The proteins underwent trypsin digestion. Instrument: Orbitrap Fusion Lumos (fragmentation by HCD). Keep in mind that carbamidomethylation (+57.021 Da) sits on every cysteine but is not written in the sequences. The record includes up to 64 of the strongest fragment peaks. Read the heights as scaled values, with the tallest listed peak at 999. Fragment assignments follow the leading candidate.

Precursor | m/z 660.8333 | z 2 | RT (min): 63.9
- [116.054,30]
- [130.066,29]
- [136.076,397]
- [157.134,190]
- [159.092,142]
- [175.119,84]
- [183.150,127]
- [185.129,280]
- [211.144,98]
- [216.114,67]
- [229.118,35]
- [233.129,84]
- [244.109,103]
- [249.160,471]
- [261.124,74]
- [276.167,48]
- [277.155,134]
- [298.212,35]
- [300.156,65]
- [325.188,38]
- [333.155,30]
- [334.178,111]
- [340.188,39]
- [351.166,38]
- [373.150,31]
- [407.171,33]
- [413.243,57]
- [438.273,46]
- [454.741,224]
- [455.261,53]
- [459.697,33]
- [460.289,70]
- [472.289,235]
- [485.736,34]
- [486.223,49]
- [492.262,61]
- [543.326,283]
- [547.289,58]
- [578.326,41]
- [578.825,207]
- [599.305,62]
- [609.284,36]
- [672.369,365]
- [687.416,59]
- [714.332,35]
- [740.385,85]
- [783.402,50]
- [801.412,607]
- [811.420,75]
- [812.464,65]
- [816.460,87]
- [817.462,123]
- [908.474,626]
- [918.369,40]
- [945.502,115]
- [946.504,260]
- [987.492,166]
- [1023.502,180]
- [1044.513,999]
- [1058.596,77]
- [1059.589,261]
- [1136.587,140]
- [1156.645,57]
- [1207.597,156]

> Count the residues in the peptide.
Number of residues: 11.

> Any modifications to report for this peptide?
None to report.

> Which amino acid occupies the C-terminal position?
The residue is arginine (R).

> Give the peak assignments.
mz,ion
175.119,y1
276.167,y2
472.289,y4
543.326,y5
672.369,y6
801.412,y7
987.492,y8
1044.513,y9
277.155,b2
334.178,b3
455.261,y4-NH3
783.402,y7-H2O
485.736,y8-NH3++
249.160,a2
216.114,GW-CO internal
244.109,GW internal
373.150,GWE internal
407.171,YGW internal
136.076,imm. Y
159.092,imm. W

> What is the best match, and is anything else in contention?
LYGWEEAPVTR (99%)
Another precursor seems to contribute: YPLEENIALTR, 2+, precursor 659.86. Ions: b2 261.124, y4 460.289, y6 687.416, y7 816.460, y8 945.502